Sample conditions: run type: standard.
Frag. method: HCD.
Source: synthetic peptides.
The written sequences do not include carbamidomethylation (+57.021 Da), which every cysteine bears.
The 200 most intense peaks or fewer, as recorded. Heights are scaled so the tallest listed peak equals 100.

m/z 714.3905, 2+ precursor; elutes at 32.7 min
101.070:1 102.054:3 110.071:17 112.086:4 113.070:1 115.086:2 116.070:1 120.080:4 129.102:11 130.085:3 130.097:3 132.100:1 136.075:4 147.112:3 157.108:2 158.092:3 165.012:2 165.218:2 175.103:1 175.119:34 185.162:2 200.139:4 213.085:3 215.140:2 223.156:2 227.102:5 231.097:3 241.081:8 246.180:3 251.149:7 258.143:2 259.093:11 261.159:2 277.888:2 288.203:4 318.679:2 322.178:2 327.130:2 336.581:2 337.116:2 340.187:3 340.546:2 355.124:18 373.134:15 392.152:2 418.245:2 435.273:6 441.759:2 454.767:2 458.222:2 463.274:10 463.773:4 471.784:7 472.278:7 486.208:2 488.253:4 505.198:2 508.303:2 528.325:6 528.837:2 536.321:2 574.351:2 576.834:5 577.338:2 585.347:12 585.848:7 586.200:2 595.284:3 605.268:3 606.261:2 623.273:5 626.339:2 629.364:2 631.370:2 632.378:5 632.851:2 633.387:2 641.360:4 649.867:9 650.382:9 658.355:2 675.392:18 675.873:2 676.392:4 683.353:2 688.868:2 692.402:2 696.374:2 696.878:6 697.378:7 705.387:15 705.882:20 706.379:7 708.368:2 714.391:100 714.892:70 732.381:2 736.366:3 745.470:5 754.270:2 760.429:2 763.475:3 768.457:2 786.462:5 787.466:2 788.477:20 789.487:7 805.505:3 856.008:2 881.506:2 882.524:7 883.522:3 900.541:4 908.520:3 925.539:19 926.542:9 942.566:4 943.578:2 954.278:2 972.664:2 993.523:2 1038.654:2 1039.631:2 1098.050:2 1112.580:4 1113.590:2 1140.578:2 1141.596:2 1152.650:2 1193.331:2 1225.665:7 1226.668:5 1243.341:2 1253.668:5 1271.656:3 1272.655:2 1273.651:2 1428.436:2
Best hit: EENIHLTRFLR
ID confidence: secure
Chemical formula: C63H102N20O18; Monoisotopic mass: 1426.7681 Da; Mass error: -1.2 ppm; Cleavages seen: 9 of 10; Precursor neutral mass: 1426.766 Da; Stretches of unproven order: T7-R8
Annotated peaks: 175.119: y1 | 288.203: y2 | 435.273: y3 | 805.505: y6 | 942.566: y7 | 471.784: y7++ | 528.325: y8++ | 585.347: y9++ | 649.867: y10++ | 259.093: b2 | 373.134: b3 | 623.273: b5 | 736.366: b6 | 993.523: b8 | 1140.578: b9 | 1253.668: b10 | 157.108: y1-H2O | 158.092: y1-NH3 | 418.245: y3-NH3 | 574.351: y4-NH3 | 675.392: y5-NH3 | 788.477: y6-NH3 | 925.539: y7-NH3 | 463.274: y7-NH3++ | 1152.650: y9-NH3 | 576.834: y9-NH3++ | 641.360: y10-NH3++ | 241.081: b2-H2O | 355.124: b3-H2O | 605.268: b5-H2O | 606.261: b5-NH3 | 488.253: b8-H2O++ | 102.054: a1 | 231.097: a2 | 595.284: a5 | 708.368: a6 | 1112.580: a9 | 1225.665: a10 | 705.387: precursor-H2O++ | 705.882: precursor-NH3++ | 714.391: precursor++ | 215.140: internal LT | 223.156: internal IH-CO | 251.149: internal IH | 261.159: internal FL | 508.303: internal HLTR | 110.071: immonium H | 112.086: immonium R-NH3 | 120.080: immonium F | 463.773: y7-NH3++ isotope | 577.338: y9-NH3++ isotope | 585.848: y9++ isotope | 676.392: y5-NH3 isotope | 706.379: precursor-NH3++ isotope | 714.892: precursor++ isotope | 789.487: y6-NH3 isotope | 926.542: y7-NH3 isotope | 1113.590: a9 isotope | 1226.668: a10 isotope